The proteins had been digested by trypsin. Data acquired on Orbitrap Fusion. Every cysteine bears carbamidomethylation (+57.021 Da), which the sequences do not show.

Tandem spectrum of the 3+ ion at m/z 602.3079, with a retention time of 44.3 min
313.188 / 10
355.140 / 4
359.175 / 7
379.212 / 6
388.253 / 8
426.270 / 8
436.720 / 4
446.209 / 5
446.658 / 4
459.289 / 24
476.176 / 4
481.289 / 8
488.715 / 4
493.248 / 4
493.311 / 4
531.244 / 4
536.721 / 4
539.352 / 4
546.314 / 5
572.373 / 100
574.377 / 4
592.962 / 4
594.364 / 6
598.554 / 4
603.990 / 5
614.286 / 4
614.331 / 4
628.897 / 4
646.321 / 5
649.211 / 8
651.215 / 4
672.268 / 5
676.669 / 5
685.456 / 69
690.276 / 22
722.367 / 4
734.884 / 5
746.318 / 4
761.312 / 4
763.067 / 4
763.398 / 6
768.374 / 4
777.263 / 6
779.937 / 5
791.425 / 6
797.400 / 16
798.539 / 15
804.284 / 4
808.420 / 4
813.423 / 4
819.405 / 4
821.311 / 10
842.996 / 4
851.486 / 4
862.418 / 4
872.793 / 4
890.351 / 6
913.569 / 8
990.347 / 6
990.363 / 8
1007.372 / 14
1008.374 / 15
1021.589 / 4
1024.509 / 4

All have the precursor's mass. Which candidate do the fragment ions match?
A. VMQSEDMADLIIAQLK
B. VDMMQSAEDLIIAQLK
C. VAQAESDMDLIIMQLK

Result: A, VMQSEDMADLIIAQLK. Compare the matched b and y ions: 11 for A, 7 for B and 1 for C.

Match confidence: 99%
Labelled peaks: int IAQ = 313.188 | b3+ = 359.175 | y3+ = 388.253 | int IIAQ = 426.270 | b4+ = 446.209 | y4+ = 459.289 | int MQSE = 476.176 | y5+ = 572.373 | b6-H2O+ = 672.268 | y6+ = 685.456 | b6+ = 690.276 | y7+ = 798.539 | b7-NH3+ = 804.284 | b7+ = 821.311 | y8+ = 913.569 | b9-NH3+ = 990.347 | b9+ = 1007.372 | b9+ M+1 = 1008.374